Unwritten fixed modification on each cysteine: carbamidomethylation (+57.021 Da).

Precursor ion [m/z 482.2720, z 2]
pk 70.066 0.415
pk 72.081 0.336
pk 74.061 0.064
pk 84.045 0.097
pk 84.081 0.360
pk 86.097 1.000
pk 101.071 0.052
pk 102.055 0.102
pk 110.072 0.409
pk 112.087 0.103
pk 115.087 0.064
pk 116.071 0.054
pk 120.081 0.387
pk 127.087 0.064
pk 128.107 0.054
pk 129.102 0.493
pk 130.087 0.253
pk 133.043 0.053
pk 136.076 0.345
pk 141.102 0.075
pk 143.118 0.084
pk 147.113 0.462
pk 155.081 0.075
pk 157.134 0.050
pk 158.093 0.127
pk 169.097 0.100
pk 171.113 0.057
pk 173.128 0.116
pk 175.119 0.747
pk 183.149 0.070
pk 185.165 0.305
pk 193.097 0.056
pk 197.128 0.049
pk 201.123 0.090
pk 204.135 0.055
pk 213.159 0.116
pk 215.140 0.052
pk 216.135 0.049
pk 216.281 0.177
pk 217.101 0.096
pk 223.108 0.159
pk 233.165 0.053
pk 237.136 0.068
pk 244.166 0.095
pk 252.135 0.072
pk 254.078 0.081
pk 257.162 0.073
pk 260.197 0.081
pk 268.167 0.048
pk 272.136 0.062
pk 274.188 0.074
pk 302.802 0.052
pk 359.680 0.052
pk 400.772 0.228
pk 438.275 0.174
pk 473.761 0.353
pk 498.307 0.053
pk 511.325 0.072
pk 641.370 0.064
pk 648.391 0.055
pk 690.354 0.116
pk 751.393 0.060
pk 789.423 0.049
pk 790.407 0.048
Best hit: RDGTFLVR
Assignment confidence: 0.90
Modifications: none | Precursor error: -0.3 ppm | Share of listed intensity explained: 36% | Bonds covered: 3 of 7 | Protein: Phosphatidylinositol 3-kinase regulatory subunit alpha (Pik3r1, P26450) | Measured neutral mass: 962.529 Da | Order not shown by the fragments: R1-D2, G3-L6
Matched peaks:
pk 70.066 0.415 unassigned
pk 72.081 0.336 imm. V
pk 74.061 0.064 imm. T
pk 84.045 0.097 unassigned
pk 84.081 0.360 unassigned
pk 86.097 1.000 imm. L/I
pk 101.071 0.052 unassigned
pk 102.055 0.102 unassigned
pk 110.072 0.409 unassigned
pk 112.087 0.103 imm. R-NH3
pk 115.087 0.064 unassigned
pk 116.071 0.054 unassigned
pk 120.081 0.387 imm. F
pk 127.087 0.064 unassigned
pk 128.107 0.054 unassigned
pk 129.102 0.493 unassigned
pk 130.087 0.253 unassigned
pk 133.043 0.053 unassigned
pk 136.076 0.345 unassigned
pk 141.102 0.075 unassigned
pk 143.118 0.084 unassigned
pk 147.113 0.462 unassigned
pk 155.081 0.075 unassigned
pk 157.134 0.050 unassigned
pk 158.093 0.127 y1-NH3+
pk 169.097 0.100 unassigned
pk 171.113 0.057 unassigned
pk 173.128 0.116 unassigned
pk 175.119 0.747 y1+
pk 183.149 0.070 unassigned
pk 185.165 0.305 unassigned
pk 193.097 0.056 unassigned
pk 197.128 0.049 unassigned
pk 201.123 0.090 unassigned
pk 204.135 0.055 unassigned
pk 213.159 0.116 unassigned
pk 215.140 0.052 unassigned
pk 216.135 0.049 unassigned
pk 216.281 0.177 unassigned
pk 217.101 0.096 unassigned
pk 223.108 0.159 unassigned
pk 233.165 0.053 unassigned
pk 237.136 0.068 unassigned
pk 244.166 0.095 unassigned
pk 252.135 0.072 unassigned
pk 254.078 0.081 unassigned
pk 257.162 0.073 y2-NH3+
pk 260.197 0.081 unassigned
pk 268.167 0.048 unassigned
pk 272.136 0.062 b2+
pk 274.188 0.074 y2+
pk 302.802 0.052 unassigned
pk 359.680 0.052 unassigned
pk 400.772 0.228 unassigned
pk 438.275 0.174 unassigned
pk 473.761 0.353 precursor-NH3++
pk 498.307 0.053 unassigned
pk 511.325 0.072 unassigned
pk 641.370 0.064 unassigned
pk 648.391 0.055 unassigned
pk 690.354 0.116 b6+
pk 751.393 0.060 unassigned
pk 789.423 0.049 b7+
pk 790.407 0.048 y7-NH3+

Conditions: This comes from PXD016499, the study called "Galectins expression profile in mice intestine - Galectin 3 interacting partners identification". Species: Mus musculus. Conditions of this sample: strain: C57BL/6; material: jejunum enterocytes. Enzymatic digestion was performed using trypsin. Fragmentation = HCD.